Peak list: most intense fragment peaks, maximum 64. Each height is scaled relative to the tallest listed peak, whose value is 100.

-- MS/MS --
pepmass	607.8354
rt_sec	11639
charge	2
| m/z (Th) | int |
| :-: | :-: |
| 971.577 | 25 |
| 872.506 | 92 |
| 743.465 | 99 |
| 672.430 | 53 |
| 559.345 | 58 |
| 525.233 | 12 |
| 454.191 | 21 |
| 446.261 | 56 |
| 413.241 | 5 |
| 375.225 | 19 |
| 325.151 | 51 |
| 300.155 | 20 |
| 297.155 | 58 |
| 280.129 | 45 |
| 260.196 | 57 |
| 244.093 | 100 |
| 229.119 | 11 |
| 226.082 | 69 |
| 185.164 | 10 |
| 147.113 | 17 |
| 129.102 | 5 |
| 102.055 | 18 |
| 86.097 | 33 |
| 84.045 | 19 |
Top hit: ENVEALIADLK
Estimated confidence: 0.99
PTMs: none | Formula: C53H91N13O19 | Monoisotopic mass: 1213.6554 Da | Matched intensity: 88% | Bonds covered: 9 of 10 | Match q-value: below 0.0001 | Taxon: Pseudomonas putida | Measured neutral mass: 1213.656 Da | Order not fixed by the main ion series: E1-N2
Labelled peaks:
* 244.093 = b2+
* 743.465 = y7+
* 872.506 = y8+
* 226.082 = b2-H2O+
* 559.345 = y5+
* 260.196 = y2+
* 446.261 = y4+
* 672.430 = y6+
* 325.151 = b3-H2O+
* 86.097 = imm(L/I)
* 971.577 = y9+
* 454.191 = b4-H2O+
* 300.155 = internal VEA
* 375.225 = y3+
* 84.045 = imm(E-H2O)
* 102.055 = a1+
* 147.113 = y1+
* 525.233 = b5-H2O+
* 229.119 = internal VE
* 413.241 = internal VEAL
* 129.102 = y1-H2O+

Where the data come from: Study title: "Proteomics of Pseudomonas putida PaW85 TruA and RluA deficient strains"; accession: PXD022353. The sample comes from Pseudomonas putida KT2440. Experimental condition: strain: PaW85 (KT2440 isogenic); material: whole cells; genotype: wild type; medium: M9 glucose + casamino acids; time: mid-log phase. Digestion: trypsin. The spectra were recorded on LTQ Orbitrap XL.